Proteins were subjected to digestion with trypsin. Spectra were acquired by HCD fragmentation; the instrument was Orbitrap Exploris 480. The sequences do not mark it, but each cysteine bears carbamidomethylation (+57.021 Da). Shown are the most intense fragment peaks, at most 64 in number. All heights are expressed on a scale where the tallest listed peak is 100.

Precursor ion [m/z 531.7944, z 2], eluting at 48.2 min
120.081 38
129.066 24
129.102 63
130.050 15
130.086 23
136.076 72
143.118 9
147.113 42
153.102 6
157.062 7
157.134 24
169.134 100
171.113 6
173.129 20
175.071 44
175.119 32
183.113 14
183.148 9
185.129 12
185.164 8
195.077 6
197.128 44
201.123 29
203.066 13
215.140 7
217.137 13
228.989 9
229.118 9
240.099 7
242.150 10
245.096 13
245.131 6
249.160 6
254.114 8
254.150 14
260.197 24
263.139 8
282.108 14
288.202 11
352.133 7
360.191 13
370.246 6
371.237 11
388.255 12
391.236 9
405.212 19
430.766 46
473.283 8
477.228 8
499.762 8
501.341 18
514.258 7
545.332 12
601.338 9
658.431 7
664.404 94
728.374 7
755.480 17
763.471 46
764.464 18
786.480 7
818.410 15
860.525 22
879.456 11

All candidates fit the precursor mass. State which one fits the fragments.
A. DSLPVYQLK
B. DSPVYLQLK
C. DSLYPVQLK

B = DSPVYLQLK. Count of matched b and y ions: 6 for A, 9 for B and 6 for C.

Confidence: confident, 99%
Identified fragments: {"y(5)": 664.404, "Imm-Y": 136.076, "y(1)-18": 129.102, "y(6)": 763.471, "y(7)^2": 430.766, "a(2)": 175.071, "y(1)": 147.113, "y(2)": 260.197, "y(1)-17": 130.086, "y(7)": 860.525, "internal YLQ": 405.212, "y(4)": 501.341, "b(3)-18": 282.108, "internal PVY": 360.191, "b(2)": 203.066, "y(3)": 388.255, "internal PVYLQ": 601.338, "y(3)-18": 370.246}